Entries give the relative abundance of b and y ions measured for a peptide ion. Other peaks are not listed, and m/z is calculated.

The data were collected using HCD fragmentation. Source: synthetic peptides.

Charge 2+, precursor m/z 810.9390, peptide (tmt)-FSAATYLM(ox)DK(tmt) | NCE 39
376.2757 / 100 = y_1
377.2386 / 37 = b_1
464.2707 / 32 = b_2
491.3027 / 18 = y_2
535.3077 / 32 = b_3
606.3448 / 30 = b_4
638.3381 / 2 = y_3
707.3926 / 29 = b_5
751.4221 / 2 = y_4
870.4559 / 17 = b_6
914.4855 / 1 = y_5
983.5400 / 13 = b_7
1245.6023 / 1 = b_9

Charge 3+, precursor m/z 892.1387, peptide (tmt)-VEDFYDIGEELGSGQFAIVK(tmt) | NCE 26
329.2386 / 2 = b_1
376.2757 / 71 = y_1
403.7705 / 2 = y_5(2+)
475.3441 / 100 = y_2
568.3373 / 4 = y_9(2+)
573.3082 / 6 = b_3
588.4282 / 61 = y_3
624.8793 / 9 = y_10(2+)
659.4653 / 74 = y_4
720.3766 / 11 = b_4
782.4326 / 2 = y_13(2+)
806.5338 / 59 = y_5
883.4399 / 24 = b_5
934.5923 / 13 = y_6
991.6138 / 27 = y_7
998.4669 / 45 = b_6
1078.6458 / 16 = y_8
1111.5509 / 73 = b_7
1135.6672 / 47 = y_9
1168.5724 / 18 = b_8
1248.7513 / 7 = y_10
1297.6150 / 23 = b_9
1426.6576 / 33 = b_10
1539.7416 / 24 = b_11
1596.7631 / 11 = b_12
1683.7952 / 4 = b_13

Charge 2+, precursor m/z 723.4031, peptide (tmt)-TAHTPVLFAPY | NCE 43
182.0812 / 3 = y_1
279.1339 / 100 = y_2
331.2179 / 16 = b_1
350.1711 / 5 = y_3
369.2108 / 20 = b_5(2+)
402.2550 / 40 = b_2
418.7450 / 56 = b_6(2+)
475.2870 / 8 = b_7(2+)
539.3139 / 52 = b_3
640.3616 / 56 = b_4
737.4144 / 2 = b_5
836.4828 / 11 = b_6
949.5668 / 7 = b_7
1096.6353 / 2 = b_8

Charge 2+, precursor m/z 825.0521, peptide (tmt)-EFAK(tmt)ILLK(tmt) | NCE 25
359.2128 / 32 = b_1
376.2757 / 100 = y_1
489.3598 / 42 = y_2
506.2812 / 12 = b_2
536.8965 / 9 = y_5(2+)
572.4151 / 10 = y_6(2+)
577.3184 / 15 = b_3
602.4438 / 40 = y_3
637.4178 / 43 = b_7(2+)
645.9493 / 88 = y_7(2+)
715.5280 / 29 = y_4
934.5762 / 34 = b_4
1047.6603 / 43 = b_5
1072.7858 / 10 = y_5
1160.7444 / 45 = b_6
1273.8284 / 72 = b_7
1290.8914 / 22 = y_7

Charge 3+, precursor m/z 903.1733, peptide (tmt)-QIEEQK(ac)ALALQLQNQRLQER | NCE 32
175.1190 / 70 = y_1
304.1616 / 8 = y_2
351.2063 / 4 = y_5(2+)
358.2288 / 83 = b_1
432.2201 / 9 = y_3
471.3128 / 24 = b_2
514.2847 / 100 = b_6(2+)
536.2863 / 3 = y_8(2+)
549.8033 / 81 = b_7(2+)
592.8284 / 6 = y_9(2+)
600.3555 / 30 = b_3
606.3453 / 23 = b_8(2+)
641.8638 / 22 = b_9(2+)
698.4059 / 5 = b_10(2+)
713.3997 / 7 = y_11(2+)
729.3980 / 25 = b_4
748.9182 / 11 = y_12(2+)
805.4603 / 6 = y_13(2+)
818.9772 / 6 = b_12(2+)
829.4639 / 8 = y_6
840.9788 / 14 = y_14(2+)
857.4566 / 22 = b_5
926.0316 / 11 = y_15(2+)
990.0609 / 32 = y_16(2+)
1027.5621 / 16 = b_6
1054.5822 / 41 = y_17(2+)
1082.1078 / 6 = b_16(2+)
1098.5992 / 22 = b_7
1119.1035 / 36 = y_18(2+)
1138.6498 / 5 = b_17(2+)
1175.6455 / 51 = y_19(2+)
1202.6791 / 5 = b_18(2+)
1211.6833 / 13 = b_8
1267.2004 / 37 = b_19(2+)
1282.7205 / 11 = b_9

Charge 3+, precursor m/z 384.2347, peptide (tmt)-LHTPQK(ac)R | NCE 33
175.1190 / 17 = y_1
240.6602 / 44 = b_2(2+)
285.6715 / 48 = y_4(2+)
291.1841 / 15 = b_3(2+)
336.1954 / 4 = y_5(2+)
343.2543 / 39 = b_1
345.2245 / 12 = y_2
473.2831 / 26 = y_3
480.3132 / 52 = b_2
488.7925 / 4 = b_6(2+)
570.3358 / 100 = y_4
581.3608 / 4 = b_3
671.3835 / 7 = y_5

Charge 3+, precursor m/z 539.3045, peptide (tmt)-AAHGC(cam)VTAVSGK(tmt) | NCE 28
255.1553 / 2 = b_3(2+)
283.6660 / 3 = b_4(2+)
310.2025 / 2 = y_4(2+)
363.6814 / 49 = b_5(2+)
372.2444 / 2 = b_2
376.2757 / 5 = y_1
413.2156 / 41 = b_6(2+)
433.2972 / 37 = y_2
463.7394 / 36 = b_7(2+)
499.2580 / 74 = b_8(2+)
509.3033 / 7 = b_3
520.3292 / 100 = y_3
548.7922 / 29 = b_9(2+)
566.3248 / 4 = b_4
592.3082 / 10 = b_10(2+)
619.3976 / 43 = y_4
690.4348 / 23 = y_5
726.3555 / 3 = b_5
791.4824 / 21 = y_6
825.4239 / 4 = b_6
890.5508 / 3 = y_7
997.5087 / 1 = b_8

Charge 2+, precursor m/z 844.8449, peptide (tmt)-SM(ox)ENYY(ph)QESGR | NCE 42
175.1190 / 69 = y_1
232.1404 / 39 = y_2
317.2022 / 71 = b_1
319.1725 / 100 = y_3
448.2150 / 23 = y_4
464.2376 / 9 = b_2
576.2736 / 16 = y_5
593.2802 / 8 = b_3
707.3232 / 14 = b_4
819.3033 / 10 = y_6
870.3865 / 15 = b_5
982.3666 / 17 = y_7
1096.4095 / 21 = y_8
1225.4521 / 8 = y_9